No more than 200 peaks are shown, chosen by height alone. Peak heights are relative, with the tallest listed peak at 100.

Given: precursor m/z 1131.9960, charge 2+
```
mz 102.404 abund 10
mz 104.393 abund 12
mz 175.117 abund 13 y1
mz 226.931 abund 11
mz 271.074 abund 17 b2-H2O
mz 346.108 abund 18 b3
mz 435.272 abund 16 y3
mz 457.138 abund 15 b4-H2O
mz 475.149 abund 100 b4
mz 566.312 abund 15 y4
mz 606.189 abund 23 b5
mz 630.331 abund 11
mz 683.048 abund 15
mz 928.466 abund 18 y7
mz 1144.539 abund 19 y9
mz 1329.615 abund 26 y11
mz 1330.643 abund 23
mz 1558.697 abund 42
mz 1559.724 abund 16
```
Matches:
1. [Delta:H(2)C(2)]-DM[Oxidation]GEMVTQGQTDAQYMFLR (prob. 0.90)
Mods: an acetaldehyde adduct on the N-terminus and oxidation on M2 | Intensity explained: 67% | Backbone bonds with an ion: 9 of 18 | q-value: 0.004 | Protein: Spectrin beta chain, non-erythrocytic 1 (SPTBN1, Q01082) | Location: 1123-1141 | Organism: Homo sapiens | Measured neutral mass: 2261.977 Da

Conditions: The sample was obtained from Homo sapiens. Proteins were digested with trypsin. What were the spectra measured on? Q Exactive HF.